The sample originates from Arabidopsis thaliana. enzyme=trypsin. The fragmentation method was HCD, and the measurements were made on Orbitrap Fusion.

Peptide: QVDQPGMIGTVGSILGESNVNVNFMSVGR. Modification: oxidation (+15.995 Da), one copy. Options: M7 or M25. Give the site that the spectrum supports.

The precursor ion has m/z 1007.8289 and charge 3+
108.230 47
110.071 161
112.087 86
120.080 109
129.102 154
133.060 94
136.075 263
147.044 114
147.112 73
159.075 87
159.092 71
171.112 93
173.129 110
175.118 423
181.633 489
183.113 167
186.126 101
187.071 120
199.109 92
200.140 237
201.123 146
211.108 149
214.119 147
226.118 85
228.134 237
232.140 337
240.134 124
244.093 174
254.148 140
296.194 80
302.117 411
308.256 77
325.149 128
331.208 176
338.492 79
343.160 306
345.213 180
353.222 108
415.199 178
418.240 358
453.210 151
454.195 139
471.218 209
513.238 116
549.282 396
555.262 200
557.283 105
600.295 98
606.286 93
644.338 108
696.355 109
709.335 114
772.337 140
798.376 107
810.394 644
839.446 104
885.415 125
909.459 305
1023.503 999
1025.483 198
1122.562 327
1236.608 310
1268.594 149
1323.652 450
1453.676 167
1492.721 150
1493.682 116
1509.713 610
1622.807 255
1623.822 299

So it is M7: QVDQPGM(+15.99)IGTVGSILGESNVNVNFMSVGR. Agreement with y_7 at 810.394, y_9 at 1023.503 and y_14 at 1509.713 is found for M7 but not for M25.

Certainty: 0.99
Peak assignments: {"y_1": 175.118, "y_2": 232.140, "y_3": 331.208, "y_4": 418.240, "y_5": 549.282, "y_6": 696.355, "y_7": 810.394, "y_8": 909.459, "y_9": 1023.503, "y_10": 1122.562, "y_11": 1236.608, "y_12": 1323.652, "y_14": 1509.713, "y_15": 1622.807, "b_2": 228.134, "b_3": 343.160, "b_4": 471.218, "b_7": 772.337, "b_8": 885.415, "b_2-NH3": 211.108, "b_3-H2O": 325.149, "b_4-H2O": 453.210, "b_4-NH3": 454.195, "b_10-H2O": 1025.483, "b_13-H2O": 1268.594, "a_2": 200.140, "internal-GT": 159.075, "internal-IG": 171.112, "internal-TV-CO": 173.129, "internal-TV-H2O": 183.113, "internal-NV-CO": 186.126, "internal-GE": 187.071, "internal-TV": 201.123, "internal-NV": 214.119, "internal-QP": 226.118, "internal-DQ": 244.093, "internal-PGM(+15.99)": 302.117, "internal-PGM(+15.99)I": 415.199, "immonium R-NH3": 112.087, "immonium F": 120.080, "y_15 isotope": 1623.822}